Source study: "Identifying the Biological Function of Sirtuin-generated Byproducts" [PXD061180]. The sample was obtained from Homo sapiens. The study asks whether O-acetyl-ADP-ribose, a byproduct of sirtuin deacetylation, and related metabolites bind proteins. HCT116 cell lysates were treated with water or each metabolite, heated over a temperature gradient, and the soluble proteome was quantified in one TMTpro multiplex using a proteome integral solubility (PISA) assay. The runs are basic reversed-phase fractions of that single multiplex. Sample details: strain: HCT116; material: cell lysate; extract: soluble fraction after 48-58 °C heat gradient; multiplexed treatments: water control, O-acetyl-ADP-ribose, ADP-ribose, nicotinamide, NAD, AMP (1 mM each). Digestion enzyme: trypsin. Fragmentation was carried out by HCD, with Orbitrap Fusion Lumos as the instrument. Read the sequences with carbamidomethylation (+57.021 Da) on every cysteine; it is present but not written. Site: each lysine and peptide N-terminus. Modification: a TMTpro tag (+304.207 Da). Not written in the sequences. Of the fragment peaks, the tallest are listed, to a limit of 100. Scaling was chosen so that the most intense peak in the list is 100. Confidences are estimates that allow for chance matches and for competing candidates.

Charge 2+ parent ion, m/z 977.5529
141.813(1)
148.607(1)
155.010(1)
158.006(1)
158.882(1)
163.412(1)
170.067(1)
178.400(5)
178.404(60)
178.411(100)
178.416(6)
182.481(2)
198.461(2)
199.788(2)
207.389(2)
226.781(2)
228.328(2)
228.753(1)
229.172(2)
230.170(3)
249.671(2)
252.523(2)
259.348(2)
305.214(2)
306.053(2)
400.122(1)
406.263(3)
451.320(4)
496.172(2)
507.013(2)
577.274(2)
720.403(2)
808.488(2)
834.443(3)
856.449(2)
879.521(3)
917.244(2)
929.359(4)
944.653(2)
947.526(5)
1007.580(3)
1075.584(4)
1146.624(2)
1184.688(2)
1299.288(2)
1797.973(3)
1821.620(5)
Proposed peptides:
* TWQNIQAAGTQK - 0.90
Elemental formula: C74[13C]14H142N20[15N]4O25
Theoretical neutral mass: 1953.0929 Da
Explained intensity: 13%
Organism: Homo sapiens
Order not fixed by the main ion series: W2-Q3, A8-Q11
Assignments:
451.320 → y1
808.488 → y5
879.521 → y6
1007.580 → y7
406.263 → b1
720.403 → b3
834.443 → b4
947.526 → b5
1075.584 → b6
1146.624 → b7
305.214 → intact tag